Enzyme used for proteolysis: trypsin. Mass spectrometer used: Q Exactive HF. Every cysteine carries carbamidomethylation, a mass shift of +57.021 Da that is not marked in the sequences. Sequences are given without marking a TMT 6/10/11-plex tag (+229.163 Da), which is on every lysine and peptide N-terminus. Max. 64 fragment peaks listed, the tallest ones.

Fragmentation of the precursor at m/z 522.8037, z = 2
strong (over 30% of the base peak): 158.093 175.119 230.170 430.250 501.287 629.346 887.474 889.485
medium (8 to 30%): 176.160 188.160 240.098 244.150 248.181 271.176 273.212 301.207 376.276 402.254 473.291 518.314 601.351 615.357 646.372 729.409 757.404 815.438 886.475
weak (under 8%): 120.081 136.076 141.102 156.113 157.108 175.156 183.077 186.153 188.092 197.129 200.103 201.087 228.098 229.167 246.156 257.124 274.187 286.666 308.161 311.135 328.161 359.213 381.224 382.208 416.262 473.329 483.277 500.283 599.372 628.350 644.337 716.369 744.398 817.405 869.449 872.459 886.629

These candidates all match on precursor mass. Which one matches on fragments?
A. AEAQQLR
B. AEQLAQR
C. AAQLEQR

Which one? A, AEAQQLR. Match counts for b and y ions: 9 for A, 6 for B and 3 for C.

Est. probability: 0.99
Fragment matches: 157.108 y1-H2O, 158.093 y1-NH3, 175.119 y1, 230.170 whole tag, 271.176 y2-NH3, 273.212 a1, 301.207 b1, 328.161 internal-AQQ, 402.254 a2, 416.262 y3, 430.250 b2, 473.291 a3, 483.277 b3-H2O, 501.287 b3, 601.351 a4, 615.357 y5, 629.346 b4, 729.409 a5, 744.398 y6, 757.404 b5